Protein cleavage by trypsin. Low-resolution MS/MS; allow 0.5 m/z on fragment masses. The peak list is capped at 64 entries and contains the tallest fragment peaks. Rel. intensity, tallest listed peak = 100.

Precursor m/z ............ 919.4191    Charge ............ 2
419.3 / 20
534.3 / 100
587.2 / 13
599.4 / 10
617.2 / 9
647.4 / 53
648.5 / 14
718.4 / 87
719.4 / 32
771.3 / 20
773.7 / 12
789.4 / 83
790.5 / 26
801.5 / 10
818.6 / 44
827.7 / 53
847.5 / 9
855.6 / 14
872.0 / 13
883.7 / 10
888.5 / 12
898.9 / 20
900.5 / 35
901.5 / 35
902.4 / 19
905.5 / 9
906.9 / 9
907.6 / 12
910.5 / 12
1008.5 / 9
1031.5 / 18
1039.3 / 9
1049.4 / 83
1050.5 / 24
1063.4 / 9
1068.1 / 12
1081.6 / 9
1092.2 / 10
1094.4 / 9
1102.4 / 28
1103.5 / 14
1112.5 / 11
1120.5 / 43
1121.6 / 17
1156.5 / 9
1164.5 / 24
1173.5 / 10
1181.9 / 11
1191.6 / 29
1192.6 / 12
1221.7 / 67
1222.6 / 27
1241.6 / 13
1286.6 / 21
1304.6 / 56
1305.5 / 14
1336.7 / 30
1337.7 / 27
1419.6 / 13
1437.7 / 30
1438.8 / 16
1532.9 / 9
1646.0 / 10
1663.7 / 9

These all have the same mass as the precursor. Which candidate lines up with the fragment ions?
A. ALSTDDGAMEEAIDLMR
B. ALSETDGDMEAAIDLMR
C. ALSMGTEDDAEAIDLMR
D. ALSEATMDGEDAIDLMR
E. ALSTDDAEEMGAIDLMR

Candidate B. Tally of matched b and y ions: 13 for A, 19 for B, 13 for C, 14 for D and 15 for E.

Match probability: 99%
Annotated peaks:
mz,ion
534.3,y4
718.4,y6
789.4,y7 or b8
1049.4,y9 or b10
1221.7,y11
1304.6,b13
827.7,y15(2+)
647.4,y5
818.6,y15-H2O(2+)
1120.5,b11
719.4,y6 iso1
1437.7,y13
1336.7,y12
1191.6,b12
1102.4,b11-H2O
1337.7,y12 iso1
1222.6,y11 iso1
1164.5,y10
1286.6,b13-H2O
419.3,y3
771.3,b8-H2O
1031.5,b10-H2O or y9-H2O
1121.6,b11 iso1
1438.8,y13 iso1
1103.5,b11-H2O iso1
648.5,y5 iso1
1305.5,b13 iso1
1419.6,b14
1192.6,b12 iso1
910.5,prec-H2O(2+)
599.4,b6-H2O
1173.5,b12-H2O
1663.7,b16
1532.9,b15
617.2,b6